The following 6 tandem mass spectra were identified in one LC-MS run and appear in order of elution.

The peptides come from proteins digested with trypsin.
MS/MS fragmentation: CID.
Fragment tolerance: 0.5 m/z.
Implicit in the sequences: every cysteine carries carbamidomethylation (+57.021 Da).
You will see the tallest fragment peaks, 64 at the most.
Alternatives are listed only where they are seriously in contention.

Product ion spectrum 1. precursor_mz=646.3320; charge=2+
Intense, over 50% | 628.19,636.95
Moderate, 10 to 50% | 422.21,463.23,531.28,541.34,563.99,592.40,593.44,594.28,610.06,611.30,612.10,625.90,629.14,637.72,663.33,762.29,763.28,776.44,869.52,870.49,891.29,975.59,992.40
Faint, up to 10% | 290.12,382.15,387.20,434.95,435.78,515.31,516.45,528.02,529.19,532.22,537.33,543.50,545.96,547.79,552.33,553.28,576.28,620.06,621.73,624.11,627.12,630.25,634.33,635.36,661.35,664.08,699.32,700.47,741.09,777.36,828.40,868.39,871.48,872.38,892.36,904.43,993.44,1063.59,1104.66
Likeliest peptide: SVEAQLAETQSK selected as M+1
Estimated probability: 0.99
Formula: C53H91N15O22; Cleavages seen: 7 of 11
Fragment ions: 387.20 is b4, 463.23 is y4, 515.31 is b5, 592.40 is y5, 611.30 is b6-17, 628.19 is b6, 636.95 is precursor-18^2+, 663.33 is y6, 699.32 is b7, 776.44 is y7, 777.36 is y7 M+1, 828.40 is b8, 904.43 is y8, 975.59 is y9, 1104.66 is y10

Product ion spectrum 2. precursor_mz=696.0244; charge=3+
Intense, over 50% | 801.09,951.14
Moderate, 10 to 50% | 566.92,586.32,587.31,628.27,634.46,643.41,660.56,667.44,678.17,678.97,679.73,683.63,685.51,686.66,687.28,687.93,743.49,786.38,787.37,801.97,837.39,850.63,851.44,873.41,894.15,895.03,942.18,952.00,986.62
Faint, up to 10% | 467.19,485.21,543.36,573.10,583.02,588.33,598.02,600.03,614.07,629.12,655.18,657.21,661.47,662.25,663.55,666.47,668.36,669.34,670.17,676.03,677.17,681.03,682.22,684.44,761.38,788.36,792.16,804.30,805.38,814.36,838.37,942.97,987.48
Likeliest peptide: LANSVDVTSLRDPQEDAVR selected as M+1
Estimated probability: 0.98
Formula: C86H145N27O33; Cleavages seen: 9 of 18
Fragment ions: 485.21 is b5, 543.36 is y9^2+, 634.46 is y17^3+ or y11-18^2+, 643.41 is y11^2+, 743.49 is y13^2+, 801.09 is y14^2+, 814.36 is y7, 850.63 is y15^2+, 894.15 is y16^2+, 951.14 is y17^2+, 986.62 is y18^2+

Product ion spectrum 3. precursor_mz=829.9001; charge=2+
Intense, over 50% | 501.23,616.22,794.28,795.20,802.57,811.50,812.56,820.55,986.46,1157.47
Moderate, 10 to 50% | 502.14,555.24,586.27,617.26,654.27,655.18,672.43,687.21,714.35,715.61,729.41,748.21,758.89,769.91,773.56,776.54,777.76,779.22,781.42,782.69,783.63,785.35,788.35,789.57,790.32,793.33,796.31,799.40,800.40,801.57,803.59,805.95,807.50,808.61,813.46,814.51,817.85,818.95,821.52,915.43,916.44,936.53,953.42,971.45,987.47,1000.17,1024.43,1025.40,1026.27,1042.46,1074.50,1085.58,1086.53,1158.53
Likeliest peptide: EESNLVADLADPEQK selected as M+1
Estimated probability: 0.99
Formula: C69H112N18O29; Cleavages seen: 7 of 14
Fragment ions: 501.23 is y4, 502.14 is y4 M+1, 555.24 is b5-18, 616.22 is y5, 617.26 is y5 M+1, 654.27 is b6-18, 655.18 is b6-17, 672.43 is b6, 687.21 is y6, 800.40 is y7, 820.55 is precursor-18^2+, 915.43 is y8, 916.44 is y8 M+1, 953.42 is b9-18, 971.45 is b9, 986.46 is y9, 987.47 is y9 M+1, 1024.43 is b10-18, 1042.46 is b10, 1085.58 is y10, 1157.47 is b11, 1158.53 is b11 M+1

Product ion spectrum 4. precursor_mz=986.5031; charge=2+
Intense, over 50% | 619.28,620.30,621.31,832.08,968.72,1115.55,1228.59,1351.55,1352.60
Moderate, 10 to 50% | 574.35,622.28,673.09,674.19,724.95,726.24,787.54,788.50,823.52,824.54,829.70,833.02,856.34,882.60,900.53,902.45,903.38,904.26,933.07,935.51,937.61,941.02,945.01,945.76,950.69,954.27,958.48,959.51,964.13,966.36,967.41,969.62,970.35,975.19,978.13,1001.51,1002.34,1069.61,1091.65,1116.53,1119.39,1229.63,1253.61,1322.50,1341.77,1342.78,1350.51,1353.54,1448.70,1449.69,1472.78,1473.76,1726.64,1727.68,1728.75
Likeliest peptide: IGDNVMIINVDNVQEAAR selected as M+1
Estimated probability: 0.99
Formula: C82H139N25O29S; Cleavages seen: 8 of 17
Fragment ions: 574.35 is y5, 787.54 is y7, 856.34 is b8, 902.45 is y8, 903.38 is y8 M+1, 1001.51 is y9, 1069.61 is b10, 1115.55 is y10, 1116.53 is y10 M+1, 1228.59 is y11, 1229.63 is y11 M+1, 1341.77 is y12, 1342.78 is y12 M+1, 1472.78 is y13, 1473.76 is y13 M+1

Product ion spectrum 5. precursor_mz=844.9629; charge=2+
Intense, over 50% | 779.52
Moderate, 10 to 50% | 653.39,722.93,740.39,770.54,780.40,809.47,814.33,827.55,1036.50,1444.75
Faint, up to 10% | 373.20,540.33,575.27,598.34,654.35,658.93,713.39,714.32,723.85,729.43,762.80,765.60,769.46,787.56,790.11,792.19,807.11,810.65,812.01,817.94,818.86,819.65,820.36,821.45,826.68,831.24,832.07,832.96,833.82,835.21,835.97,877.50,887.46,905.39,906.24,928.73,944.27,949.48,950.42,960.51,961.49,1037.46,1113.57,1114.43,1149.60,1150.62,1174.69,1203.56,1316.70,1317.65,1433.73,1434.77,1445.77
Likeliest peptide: AIAGAGVLSGYDQLQIL
Estimated probability: 0.99
Formula: C76H125N19O24; Cleavages seen: 8 of 16
Fragment ions: 373.20 is y3, 540.33 is b7, 653.39 is b8, 654.35 is b8 M+1, 729.43 is y6, 740.39 is b9, 769.46 is a10, 779.52 is b10-18, 780.40 is b10-18 M+1, 835.97 is precursor-18^2+, 949.48 is y8, 950.42 is y8 M+1, 960.51 is b11, 961.49 is b11 M+1, 1036.50 is y9, 1037.46 is y9 M+1, 1149.60 is y10, 1150.62 is y10 M+1, 1203.56 is b13, 1316.70 is b14, 1317.65 is b14 M+1, 1433.73 is y14, 1434.77 is y14 M+1, 1444.75 is b15, 1445.77 is b15 M+1

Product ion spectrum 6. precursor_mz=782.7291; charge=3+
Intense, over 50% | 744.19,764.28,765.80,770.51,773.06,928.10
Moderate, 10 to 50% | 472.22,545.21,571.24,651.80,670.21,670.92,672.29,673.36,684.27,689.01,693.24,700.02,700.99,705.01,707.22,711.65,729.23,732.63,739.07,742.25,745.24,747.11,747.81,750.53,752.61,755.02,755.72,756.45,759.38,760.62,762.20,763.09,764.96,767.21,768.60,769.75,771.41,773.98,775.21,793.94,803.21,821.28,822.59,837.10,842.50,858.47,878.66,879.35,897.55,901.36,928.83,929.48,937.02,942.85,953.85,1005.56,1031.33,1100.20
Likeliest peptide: EGEPSQLCPIDIFVSTVDPLK selected as M+2
Estimated probability: 0.85
Runners-up: other - 0.15
Formula: C104H166N24O35S; Cleavages seen: 7 of 20
Fragment ions: 472.22 is y4, 571.24 is y5, 670.21 is b12^2+, 672.29 is y6, 673.36 is y6 M+1, 744.19 is b13^2+, 759.38 is y7, 837.10 is b15^2+, 858.47 is y8, 901.36 is b8, 928.10 is b17-18^2+, 937.02 is b17^2+, 1005.56 is y9